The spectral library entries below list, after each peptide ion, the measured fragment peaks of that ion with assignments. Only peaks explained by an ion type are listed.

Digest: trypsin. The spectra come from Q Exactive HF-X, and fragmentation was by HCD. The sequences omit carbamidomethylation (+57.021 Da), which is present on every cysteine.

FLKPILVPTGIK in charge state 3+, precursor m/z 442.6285
120.082 / 2469 <imm F>
129.104 / 2871 <y1-H2O>
130.088 / 855 <y1-NH3>
147.115 / 1553 <y1>
183.152 / 787 <int. PI-CO>
199.111 / 490 <int. PT>
211.147 / 734 <int. PI>
233.168 / 1008 <a2>
258.167 / 3203 <y5(2+)>
261.163 / 694 <b2>
317.222 / 1312 <y3>
324.232 / 1588 <int. PIL>
339.243 / 640 <int. LKP>
369.217 / 1503 <int. PTGI>
418.271 / 1669 <y4>
452.329 / 1823 <int. LKPI>
497.316 / 830 <y5-H2O>
515.326 / 10000 <y5>
599.400 / 1899 <b5>
614.395 / 1240 <y6>
712.485 / 4609 <b6>
Posterior probability: 0.99

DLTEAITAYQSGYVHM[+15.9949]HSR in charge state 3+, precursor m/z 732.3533
136.078 / 3107 <imm Y>
175.121 / 1600 <y1>
201.126 / 10000 <a2>
215.142 / 1333 <int. LT>
229.122 / 4858 <b2>
231.102 / 2783 <int. TE>
302.138 / 2719 <int. TEA>
312.159 / 2172 <b3-H2O>
330.170 / 1841 <b3>
441.205 / 1593 <b4-H2O>
512.241 / 1869 <b5-H2O>
683.311 / 1936 <y5>
690.818 / 2692 <y11(2+)>
726.337 / 2723 <y12(2+)>
744.862 / 2122 <y13-CH4SO(2+)>
776.862 / 6890 <y13(2+)>
801.407 / 1487 <y14-CH4SO(2+)>
833.405 / 3476 <y14(2+)>
868.925 / 3343 <y15(2+)>
933.441 / 2341 <y16(2+)>
983.975 / 2317 <y17(2+)>
1089.508 / 1815 <y9>
Posterior probability: 0.99

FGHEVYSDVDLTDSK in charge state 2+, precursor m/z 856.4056
110.073 / 6203 <imm H>
129.104 / 2387 <y1-H2O>
147.115 / 1538 <y1>
216.136 / 874 <y2-H2O>
234.148 / 6496 <y2>
267.112 / 2743 <int. HE>
342.160 / 8868 <b3>
349.176 / 2321 <y3>
423.200 / 806 <int. GHEV>
443.210 / 2309 <a4>
450.225 / 3593 <y4>
471.205 / 9443 <b4>
542.281 / 1950 <a5>
563.311 / 3581 <y5>
570.274 / 8397 <b5>
678.341 / 2263 <y6>
733.338 / 2908 <b6>
754.358 / 8650 <y13(2+)>
777.403 / 1883 <y7>
782.874 / 1545 <y14(2+)>
847.401 / 3340 <parent-H2O(2+)>
892.434 / 1638 <y8>
979.471 / 4701 <y9>
1142.535 / 10000 <y10>
1149.490 / 1495 <b10>
1241.606 / 6232 <y11>
1370.649 / 4225 <y12>
1478.661 / 1079 <b13>
Posterior probability: 0.99

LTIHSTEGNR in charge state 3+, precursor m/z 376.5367
110.073 / 6055 <imm H>
175.121 / 3398 <y1>
187.147 / 4497 <a2>
251.154 / 1633 <int. IH>
346.189 / 2103 <y3>
352.203 / 1539 <int. TIH>
391.687 / 3096 <y7-H2O(2+)>
400.691 / 10000 <y7(2+)>
457.231 / 1241 <y8(2+)>
498.753 / 1294 <y9-H2O(2+)>
507.759 / 2146 <y9(2+)>
576.284 / 2284 <y5>
663.314 / 7251 <y6>
800.379 / 2474 <y7>
Posterior probability: 0.99